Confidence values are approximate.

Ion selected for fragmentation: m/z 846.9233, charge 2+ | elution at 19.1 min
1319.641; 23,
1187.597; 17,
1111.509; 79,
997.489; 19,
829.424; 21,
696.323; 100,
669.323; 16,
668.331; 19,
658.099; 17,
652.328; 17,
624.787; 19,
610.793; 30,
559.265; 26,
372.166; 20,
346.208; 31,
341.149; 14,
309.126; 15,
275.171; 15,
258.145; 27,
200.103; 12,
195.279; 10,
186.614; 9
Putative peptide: RLC[Carbamidomethyl]EHPFGNHVAQK
Chance of being right: 0.90
Monoisotopic mass: 1691.8314 Da
Share of listed intensity explained: 59%
Cleavages seen: 6 of 13
Taxon: Leishmania mexicana
Order not shown by the fragments: R1-E4, P6-N9, Q13-K14
Peaks accounted for: b5 696.32, b9 1111.51, y3 346.21, y2-NH3 258.15, b4 559.27, a5 668.33, b10^2 624.79, y2 275.17, internal AQ 200.10

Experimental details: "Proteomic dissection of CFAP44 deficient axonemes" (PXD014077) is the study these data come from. Sample source (organism): Leishmania mexicana MHOM/GT/2001/U1103. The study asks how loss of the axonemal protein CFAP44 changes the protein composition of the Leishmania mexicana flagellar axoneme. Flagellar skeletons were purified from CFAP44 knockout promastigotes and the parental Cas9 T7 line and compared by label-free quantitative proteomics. Conditions of this sample: strain: MHOM/GT/2001/U1103 Cas9 T7; material: flagellar skeletons (axonemes) of promastigotes; genotype: parental (Cas9 T7); extract: detergent- and salt-insoluble flagellar skeleton fraction. The enzyme used for digestion was trypsin. Instrument: Q Exactive; fragmentation: HCD.